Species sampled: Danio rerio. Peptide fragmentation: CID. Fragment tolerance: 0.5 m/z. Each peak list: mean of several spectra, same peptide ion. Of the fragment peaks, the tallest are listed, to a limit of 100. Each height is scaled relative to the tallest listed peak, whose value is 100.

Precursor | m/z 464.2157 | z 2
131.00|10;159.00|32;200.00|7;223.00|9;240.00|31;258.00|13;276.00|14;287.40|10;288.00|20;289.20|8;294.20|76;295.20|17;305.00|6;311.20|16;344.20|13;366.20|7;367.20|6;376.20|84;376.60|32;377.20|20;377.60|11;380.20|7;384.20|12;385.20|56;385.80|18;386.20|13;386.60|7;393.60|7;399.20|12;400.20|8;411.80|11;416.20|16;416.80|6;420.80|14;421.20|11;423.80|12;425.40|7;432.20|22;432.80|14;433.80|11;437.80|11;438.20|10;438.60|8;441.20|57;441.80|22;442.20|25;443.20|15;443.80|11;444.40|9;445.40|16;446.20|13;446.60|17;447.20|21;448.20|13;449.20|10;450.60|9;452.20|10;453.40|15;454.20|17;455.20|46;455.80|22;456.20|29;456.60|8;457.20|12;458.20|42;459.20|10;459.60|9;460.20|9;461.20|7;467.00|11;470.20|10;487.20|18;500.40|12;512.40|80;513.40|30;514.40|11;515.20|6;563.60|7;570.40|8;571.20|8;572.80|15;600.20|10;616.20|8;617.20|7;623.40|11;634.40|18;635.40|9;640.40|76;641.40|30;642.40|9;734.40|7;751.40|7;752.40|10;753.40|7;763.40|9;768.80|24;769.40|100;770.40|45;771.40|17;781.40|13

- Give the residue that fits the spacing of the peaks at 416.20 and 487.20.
  The separation is 71.00, consistent with alanine (A) at residue mass 71.04.

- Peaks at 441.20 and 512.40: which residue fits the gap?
  Spacing 71.20 -> alanine (A), residue mass 71.04.

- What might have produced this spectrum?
  SAEQAM[+15.9949]FK
Assignment confidence: almost certain

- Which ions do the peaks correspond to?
  131.00 is a2, 159.00 is b2, 288.00 is b3, 294.20 is y2, 385.20 is y6 2+, 399.20 is b4-NH3, 416.20 is b4, 441.20 is y3, 455.20 is p-H2O 2+, 470.20 is b5-NH3, 487.20 is b5, 512.40 is y4, 513.40 is y4 isotope, 616.20 is b6-H2O, 634.40 is b6, 635.40 is b6 isotope, 640.40 is y5, 641.40 is y5 isotope, 751.40 is y6-H2O, 763.40 is b7-H2O, 769.40 is y6, 770.40 is y6 isotope, 781.40 is b7